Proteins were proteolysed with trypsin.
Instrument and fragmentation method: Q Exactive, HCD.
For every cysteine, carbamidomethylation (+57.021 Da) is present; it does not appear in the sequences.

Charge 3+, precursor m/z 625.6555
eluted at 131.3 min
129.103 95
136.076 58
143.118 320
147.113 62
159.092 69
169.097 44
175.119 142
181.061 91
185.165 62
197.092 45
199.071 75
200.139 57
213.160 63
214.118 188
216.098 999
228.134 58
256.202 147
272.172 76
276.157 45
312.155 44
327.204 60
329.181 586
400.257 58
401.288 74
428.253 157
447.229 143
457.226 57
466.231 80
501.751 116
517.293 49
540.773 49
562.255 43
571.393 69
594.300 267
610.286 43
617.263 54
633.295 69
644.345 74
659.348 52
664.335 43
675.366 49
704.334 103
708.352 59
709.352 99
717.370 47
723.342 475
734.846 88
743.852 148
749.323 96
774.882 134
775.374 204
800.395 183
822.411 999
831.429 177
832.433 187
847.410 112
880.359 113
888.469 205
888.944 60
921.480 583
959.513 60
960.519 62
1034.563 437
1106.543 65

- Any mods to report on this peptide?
  Yes, the following: oxidation on M12.

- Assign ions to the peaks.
  y1-H2O: 129.103
y1: 147.113
b2-NH3: 197.092
b2: 214.118
y2: 276.157
b3: 327.204
y4-H2O: 428.253
y5: 517.293
b10-H2O 2+: 540.773
y6: 664.335
y13 2+: 717.370
y14 2+: 774.882
y15-H2O 2+: 822.411
y15 2+: 831.429
y10: 1106.543

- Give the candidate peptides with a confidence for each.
  VNIDQAKAEELM(ox)AAVEK
Confidence: almost certain, 99%
Other candidates: none found
Apparently also in the isolation window: SQLVVEFSNAR (2+), giving y1 175.119, b2 216.098, b3 329.181, y4 447.229, y5 594.300, y6 723.342, y8 921.480, y9 1034.563